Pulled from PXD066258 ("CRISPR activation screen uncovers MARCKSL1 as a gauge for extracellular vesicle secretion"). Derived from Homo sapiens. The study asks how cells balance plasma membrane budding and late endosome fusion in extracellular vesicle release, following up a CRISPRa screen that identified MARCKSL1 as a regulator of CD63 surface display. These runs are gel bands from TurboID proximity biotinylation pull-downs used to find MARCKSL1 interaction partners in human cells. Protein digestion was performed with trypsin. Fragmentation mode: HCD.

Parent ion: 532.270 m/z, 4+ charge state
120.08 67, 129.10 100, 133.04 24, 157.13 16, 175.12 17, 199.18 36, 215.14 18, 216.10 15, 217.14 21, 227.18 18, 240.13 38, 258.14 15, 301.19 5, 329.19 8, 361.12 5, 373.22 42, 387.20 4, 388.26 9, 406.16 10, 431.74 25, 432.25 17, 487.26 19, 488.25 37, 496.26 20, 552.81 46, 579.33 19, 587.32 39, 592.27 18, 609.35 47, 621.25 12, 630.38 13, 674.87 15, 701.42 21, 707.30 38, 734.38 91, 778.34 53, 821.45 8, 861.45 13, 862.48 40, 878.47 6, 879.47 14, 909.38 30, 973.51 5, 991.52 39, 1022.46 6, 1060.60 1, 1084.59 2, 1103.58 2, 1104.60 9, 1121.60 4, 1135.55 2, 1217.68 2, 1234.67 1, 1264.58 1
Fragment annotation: y1 +R = 175.12; y3 +TP = 373.22; y4 +D = 488.25; y5 +V = 587.32; y6 +F = 734.38; y7 +K = 862.48; y7²⁺ = 431.74; y8 +E = 991.52; y8²⁺ = 496.26; y9 +I = 1104.60; y9²⁺ = 552.81; y10 +L = 1217.68; y10²⁺ = 609.35; y11²⁺ +M = 674.87; b5 = 592.27; b6 +D = 707.30; b7 +A = 778.34; b8 +M = 909.38; b9 +L = 1022.46; b10 +I = 1135.55; b11 +E = 1264.58; y8-H2O = 973.51; y8-H2O²⁺ = 487.26; internal LI-CO = 199.18; internal LI = 227.18; internal EK-H2O = 240.13; internal EK = 258.14; imm. F = 120.08
Top candidate: KSFNDDAMLIEKFVDTPR
Certainty: 0.99
Modifications: none
Formula: C94H148N24O30S
Bond coverage: 12 of 17
From protein: Methylcrotonoyl-CoA carboxylase subunit alpha, mitochondrial (MCCC1, Q96RQ3)
Position in protein: 237-254
Taxon: Homo sapiens
Measured neutral mass: 2125.051 Da
Residues whose order the peaks leave open: K1-D5, T16-P17